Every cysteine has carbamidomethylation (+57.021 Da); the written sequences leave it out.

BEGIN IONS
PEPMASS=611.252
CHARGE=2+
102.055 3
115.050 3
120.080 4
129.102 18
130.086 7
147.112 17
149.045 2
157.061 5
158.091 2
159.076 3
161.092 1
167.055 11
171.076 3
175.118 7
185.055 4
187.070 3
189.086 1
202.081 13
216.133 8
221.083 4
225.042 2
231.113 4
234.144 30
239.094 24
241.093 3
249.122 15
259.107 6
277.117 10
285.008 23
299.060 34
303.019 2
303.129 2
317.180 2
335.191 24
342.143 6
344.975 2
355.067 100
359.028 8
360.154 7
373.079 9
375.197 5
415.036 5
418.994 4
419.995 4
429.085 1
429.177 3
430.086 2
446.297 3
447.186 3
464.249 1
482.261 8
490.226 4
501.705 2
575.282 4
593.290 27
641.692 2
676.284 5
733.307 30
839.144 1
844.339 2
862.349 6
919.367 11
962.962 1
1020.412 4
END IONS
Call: SNTGEGGEDAER
Certainty: 0.99
PTMs: none
Elemental formula: C45H72N16O24
Calculated mass: 1220.4905 Da
Neutral mass: 1220.489 Da
Fragment assignments:
- y1, 175.118
- y3, 375.197
- y4, 490.226
- y6, 676.284
- y7, 733.307
- y8, 862.349
- y9, 919.367
- y10, 1020.412
- b2, 202.081
- b3, 303.129
- b4, 360.154
- y1-NH3, 158.091
- y8-H2O, 844.339
- y10-H2O 2+, 501.705
- b2-NH3, 185.055
- b4-H2O, 342.143
- imm E, 102.055

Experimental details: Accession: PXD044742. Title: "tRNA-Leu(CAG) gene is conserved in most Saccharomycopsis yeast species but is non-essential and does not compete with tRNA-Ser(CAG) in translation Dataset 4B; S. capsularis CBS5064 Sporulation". The sample material stems from Saccharomycopsis capsularis. Experimental condition: strain: CBS 5064; material: cells; treatment: sporulation conditions; medium: YM agar; time: 24 days at 25 °C. Proteins were digested with trypsin. These spectra were measured on Q Exactive. Peaks come from MaxQuant's processed lists, in which most multiply charged fragments are given as 1+.